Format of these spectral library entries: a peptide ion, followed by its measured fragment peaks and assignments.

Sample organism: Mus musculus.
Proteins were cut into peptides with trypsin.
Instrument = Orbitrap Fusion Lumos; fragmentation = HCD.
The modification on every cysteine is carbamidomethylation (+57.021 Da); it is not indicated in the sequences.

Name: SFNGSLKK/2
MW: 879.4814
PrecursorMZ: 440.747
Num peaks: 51
120.080 22 imm(F)
129.102 27 y1-H2O
130.086 6 y1-NH3
141.101 1
144.079 2
147.113 8 y1
159.077 1
162.091 6
169.098 1
172.072 3 NG internal
175.119 3
187.071 1
207.113 100 a2
217.096 1 b2-H2O
231.109 2
235.108 8 b2
240.134 1
241.094 10 NGS-H2O internal
242.186 5 LK internal
244.166 1
257.198 3 y2-H2O
259.104 7 NGS internal
262.120 2 FN internal
275.208 11 y2
323.699 1 y6(2+)
337.153 1
354.178 6
372.188 2 NGSL internal
383.232 3
388.293 4 y3
388.719 2 y7-NH3(2+)
397.230 2 y7(2+)
432.230 2 precursor-NH3(2+)
475.323 3 y4
514.334 1 y5-H2O
518.295 2
532.345 16 y5
540.325 1
598.362 1
605.336 1
606.348 2
611.351 2
628.375 3 y6-H2O
629.360 12 y6-NH3
646.387 40 y6
657.356 2
776.426 1 y7-NH3
780.394 1
793.457 3 y7
804.429 1
807.411 1
Match probability: 99%

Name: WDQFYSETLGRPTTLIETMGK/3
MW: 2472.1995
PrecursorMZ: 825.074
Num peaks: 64
120.081 13 imm(F)
129.102 21 y1-H2O
130.065 31
132.081 13
136.076 26 imm(Y)
147.113 16 y1
159.092 100 imm(W)
170.060 40
186.124 11 y2-H2O
202.087 14
204.135 55 y2
244.094 21 DQ internal
246.129 8
248.142 10
283.145 9
285.089 40
302.116 31 b2
319.143 8
332.131 8
335.177 32 y3
391.164 12 DQF internal
396.122 15
413.151 19 b3-NH3
430.177 29 b3
436.227 37 y4
532.235 10
560.222 13 b4-NH3
565.271 25 y5
573.316 9
652.370 16 y12(2+)
678.345 11 y6
688.347 19
708.911 10 y13(2+)
719.047 12
759.431 21 y14(2+)
759.932 22 y14(2+) 13C
787.412 18
807.406 8
819.747 11
858.462 8 y16-H2O(2+)
867.469 52 y16(2+)
900.499 13
949.003 63 y17(2+)
949.503 82 y17(2+) 13C
949.983 14
971.538 14
1022.536 39 y18(2+)
1023.039 61 y18(2+) 13C
1078.050 17 y19-NH3(2+)
1082.609 9
1086.569 16 y19(2+)
1087.066 29 y19(2+) 13C
1090.589 15 y10
1091.605 10
1118.591 10
1144.069 25 y20(2+)
1144.586 44
1169.667 8
1205.645 13
1298.710 9
1303.703 11 y12
1332.733 8
1461.786 11
1608.855 9
Match probability: 99%